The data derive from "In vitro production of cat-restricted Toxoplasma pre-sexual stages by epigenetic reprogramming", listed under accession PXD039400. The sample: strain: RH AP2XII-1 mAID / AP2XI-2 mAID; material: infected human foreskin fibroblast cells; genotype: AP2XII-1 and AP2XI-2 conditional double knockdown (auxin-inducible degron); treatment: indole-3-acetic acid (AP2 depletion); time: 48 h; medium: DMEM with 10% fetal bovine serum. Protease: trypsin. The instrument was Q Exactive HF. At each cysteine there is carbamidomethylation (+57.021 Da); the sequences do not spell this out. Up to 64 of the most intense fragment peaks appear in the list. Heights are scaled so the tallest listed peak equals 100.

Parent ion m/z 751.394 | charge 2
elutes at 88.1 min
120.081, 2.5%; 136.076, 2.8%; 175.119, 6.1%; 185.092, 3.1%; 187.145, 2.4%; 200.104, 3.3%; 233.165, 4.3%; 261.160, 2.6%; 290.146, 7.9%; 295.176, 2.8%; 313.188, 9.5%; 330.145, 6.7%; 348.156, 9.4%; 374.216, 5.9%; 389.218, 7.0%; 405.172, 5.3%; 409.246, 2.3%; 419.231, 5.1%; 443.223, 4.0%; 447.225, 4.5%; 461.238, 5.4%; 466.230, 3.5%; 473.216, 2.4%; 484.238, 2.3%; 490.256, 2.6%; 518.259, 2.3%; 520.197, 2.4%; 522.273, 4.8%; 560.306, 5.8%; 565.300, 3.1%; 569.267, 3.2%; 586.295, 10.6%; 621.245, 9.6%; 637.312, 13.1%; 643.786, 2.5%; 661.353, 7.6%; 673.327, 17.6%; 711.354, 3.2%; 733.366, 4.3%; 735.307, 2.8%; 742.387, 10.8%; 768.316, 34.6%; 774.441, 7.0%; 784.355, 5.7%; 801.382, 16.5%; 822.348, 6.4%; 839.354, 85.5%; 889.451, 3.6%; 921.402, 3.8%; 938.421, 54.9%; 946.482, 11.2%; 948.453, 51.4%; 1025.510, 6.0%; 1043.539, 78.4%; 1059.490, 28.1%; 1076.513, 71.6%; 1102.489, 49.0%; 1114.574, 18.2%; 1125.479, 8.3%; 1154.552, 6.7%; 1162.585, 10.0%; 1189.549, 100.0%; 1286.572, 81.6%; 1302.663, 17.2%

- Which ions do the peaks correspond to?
  175.119 → y1 +R
374.216 → y3 +QA
586.295 → y5 +PD
673.327 → y6 +S
801.382 → y7 +Q
948.453 → y8 +F
1076.513 → y9 +Q
200.104 → b2 +QA
313.188 → b3 +L
569.267 → y5-NH3
784.355 → y7-NH3
1059.490 → y9-NH3
295.176 → b3-H2O
409.246 → b4-NH3
742.387 → prec-H2O++
389.218 → IQF internal
120.081 → Imm-F

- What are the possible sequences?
  QALIQFQSPDQAR, confident, 99%

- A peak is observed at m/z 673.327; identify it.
  The m/z 673.327 peak is y6, meaning the last 6 residues (SPDQAR), charge 1+.

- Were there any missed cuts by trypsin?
  Missed sites: 0.

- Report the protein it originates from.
  Polypyrimidine track-binding protein, putative (BN1205_084070, B9PTG9, Toxoplasma gondii), residues 56 to 68.